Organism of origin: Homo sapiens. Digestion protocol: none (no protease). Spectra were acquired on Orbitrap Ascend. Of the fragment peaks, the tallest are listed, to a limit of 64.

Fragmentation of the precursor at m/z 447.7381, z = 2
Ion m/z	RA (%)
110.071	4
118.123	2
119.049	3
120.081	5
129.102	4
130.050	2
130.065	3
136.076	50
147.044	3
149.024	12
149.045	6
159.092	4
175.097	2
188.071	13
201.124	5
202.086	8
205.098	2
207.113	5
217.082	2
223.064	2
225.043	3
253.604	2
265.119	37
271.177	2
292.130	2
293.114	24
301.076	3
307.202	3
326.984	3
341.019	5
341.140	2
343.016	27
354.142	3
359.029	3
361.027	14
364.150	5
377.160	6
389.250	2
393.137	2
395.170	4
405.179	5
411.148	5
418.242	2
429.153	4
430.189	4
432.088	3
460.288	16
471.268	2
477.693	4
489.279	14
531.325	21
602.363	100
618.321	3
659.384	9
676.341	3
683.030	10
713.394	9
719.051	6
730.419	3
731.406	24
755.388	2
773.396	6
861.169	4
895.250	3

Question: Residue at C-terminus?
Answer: That is leucine or isoleucine (L/I).

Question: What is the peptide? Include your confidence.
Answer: YEAAATRL
P(correct): 99%
Next best: -

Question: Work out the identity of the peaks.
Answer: 389.250 is y3; 460.288 is y4; 531.325 is y5; 602.363 is y6; 731.406 is y7; 293.114 is b2; 364.150 is b3; 271.177 is y2-NH3; 713.394 is y7-H2O; 265.119 is a2; 136.076 is immonium Y

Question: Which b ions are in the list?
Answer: b2 and b3.

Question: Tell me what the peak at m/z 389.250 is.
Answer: The signal at m/z 389.250 is annotated y3: the last 3 residues (TRL), charge 1+.

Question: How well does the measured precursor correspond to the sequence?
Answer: theoretical_mz=447.7376; error=+1.1 ppm.